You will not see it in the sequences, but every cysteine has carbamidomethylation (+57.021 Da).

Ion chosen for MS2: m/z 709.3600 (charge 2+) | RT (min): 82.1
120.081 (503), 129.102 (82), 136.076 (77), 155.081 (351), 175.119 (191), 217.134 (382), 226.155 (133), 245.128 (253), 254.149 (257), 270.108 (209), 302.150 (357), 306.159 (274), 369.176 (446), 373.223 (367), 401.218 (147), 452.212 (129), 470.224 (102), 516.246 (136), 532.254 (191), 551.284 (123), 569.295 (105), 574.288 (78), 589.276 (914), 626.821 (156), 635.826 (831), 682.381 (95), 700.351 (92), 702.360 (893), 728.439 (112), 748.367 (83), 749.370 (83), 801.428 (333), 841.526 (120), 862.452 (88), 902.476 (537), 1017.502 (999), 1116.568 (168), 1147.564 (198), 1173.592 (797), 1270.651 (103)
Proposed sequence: FPGVDTVLGPEMR
Probability correct: 0.99
PTMs: none; Elemental formula: C63H100N16O19S; Calculated monoisotopic mass: 1416.7071 Da; Mass error: -1.2 ppm; Intensity explained: 86%; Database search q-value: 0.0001; Observed mass: 1416.705 Da
Labelled peaks:
y1: 175.119
y2: 306.159
y4: 532.254
y5: 589.276
y6: 702.360
y7: 801.428
y8: 902.476
y9: 1017.502
y10: 1116.568
y11: 1173.592
y12: 1270.651
y12++: 635.826
b2: 245.128
b3: 302.150
b4: 401.218
b5: 516.246
y12-H2O++: 626.821
a2: 217.134
a4: 373.223
prec-H2O++: 700.351
int. PG: 155.081
int. PGV: 254.149
int. PGVD: 369.176
int. PGVDT: 470.224
int. PGVDTV: 569.295
F immonium: 120.081

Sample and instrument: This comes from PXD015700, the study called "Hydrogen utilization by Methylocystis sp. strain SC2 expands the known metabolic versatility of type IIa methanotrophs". The origin of the sample is Methylocystis hydrogenophila. Sample conditions: strain: SC2; material: cells. Protease for the digest: trypsin. Instrument of acquisition: Q Exactive.